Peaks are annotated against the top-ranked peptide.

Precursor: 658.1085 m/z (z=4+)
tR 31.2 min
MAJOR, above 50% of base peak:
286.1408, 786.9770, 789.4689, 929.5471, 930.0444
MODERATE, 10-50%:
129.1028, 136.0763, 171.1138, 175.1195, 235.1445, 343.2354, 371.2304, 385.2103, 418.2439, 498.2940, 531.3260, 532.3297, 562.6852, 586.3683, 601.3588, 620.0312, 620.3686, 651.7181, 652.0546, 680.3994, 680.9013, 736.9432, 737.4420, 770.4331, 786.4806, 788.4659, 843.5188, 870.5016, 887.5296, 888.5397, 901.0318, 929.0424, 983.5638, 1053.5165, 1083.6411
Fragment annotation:
343.2354	y3
371.2304	y7++
870.5016	y8
983.5638	y9
129.1028	y1-H2O
136.0763	immonium Y
First choice: ASYEINPHGPNQPIKLEGLIDPVK - weak, 60% or none of these - weak, 40%
Neutral mass: 2628.405 Da

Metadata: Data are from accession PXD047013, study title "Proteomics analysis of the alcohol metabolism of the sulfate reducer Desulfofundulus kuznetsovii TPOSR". Sample organism: Desulfofundulus sp. TPOSR. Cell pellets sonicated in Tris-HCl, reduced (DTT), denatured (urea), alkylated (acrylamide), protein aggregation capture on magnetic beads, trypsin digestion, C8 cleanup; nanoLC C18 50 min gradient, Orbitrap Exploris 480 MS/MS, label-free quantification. Sample details: strain: TPOSR (DSM 110707); genome: GCF_011393055.1; material: cells; treatment: lactate (20 mM) as electron donor; time: mid-exponential phase. Enzyme: trypsin. Instrument: Orbitrap Exploris 480 (fragmentation by HCD).